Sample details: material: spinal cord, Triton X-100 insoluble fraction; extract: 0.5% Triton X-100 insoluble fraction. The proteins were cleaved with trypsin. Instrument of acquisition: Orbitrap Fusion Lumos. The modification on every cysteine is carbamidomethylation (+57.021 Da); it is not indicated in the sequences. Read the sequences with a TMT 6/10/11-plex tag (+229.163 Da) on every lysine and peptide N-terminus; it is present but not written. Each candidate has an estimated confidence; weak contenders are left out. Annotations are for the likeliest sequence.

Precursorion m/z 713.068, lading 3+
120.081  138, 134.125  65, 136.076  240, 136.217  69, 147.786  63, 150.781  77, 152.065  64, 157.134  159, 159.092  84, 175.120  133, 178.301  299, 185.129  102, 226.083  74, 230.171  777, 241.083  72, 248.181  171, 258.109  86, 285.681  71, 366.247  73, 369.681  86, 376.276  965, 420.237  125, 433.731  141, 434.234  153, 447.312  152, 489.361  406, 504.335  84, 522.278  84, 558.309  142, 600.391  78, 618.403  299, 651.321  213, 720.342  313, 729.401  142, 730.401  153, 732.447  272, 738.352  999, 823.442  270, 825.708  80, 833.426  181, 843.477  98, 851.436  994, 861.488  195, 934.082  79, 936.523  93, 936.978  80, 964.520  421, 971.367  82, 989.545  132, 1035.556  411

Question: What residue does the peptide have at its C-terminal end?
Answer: Lysine, symbol K.

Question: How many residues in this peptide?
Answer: It contains 14 residues.

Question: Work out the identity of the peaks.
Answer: y1 +K 376.276, y2 +L 489.361, y3 +E 618.403, y4 +N 732.447, y5 +E 861.488, y6 +Q 989.545, b2 +EY 522.278, b3 +E 651.321, b4 +S 738.352, b5 +I 851.436, b6 +I 964.520, b7 +A 1035.556, y3-H2O 600.391, y5-H2O 843.477, b4-H2O 720.342, b5-H2O 833.426, a5 823.442, a6 936.523, IA-CO internal 157.134, IA internal 185.129, QE internal 258.109, immonium Y 136.076, cleaved tag 230.171

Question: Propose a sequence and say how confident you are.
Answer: EYESIIAIQENELK (0.99)

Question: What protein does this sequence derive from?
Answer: Nucleobindin-2 (Nucb2, P81117), residues 349 to 362.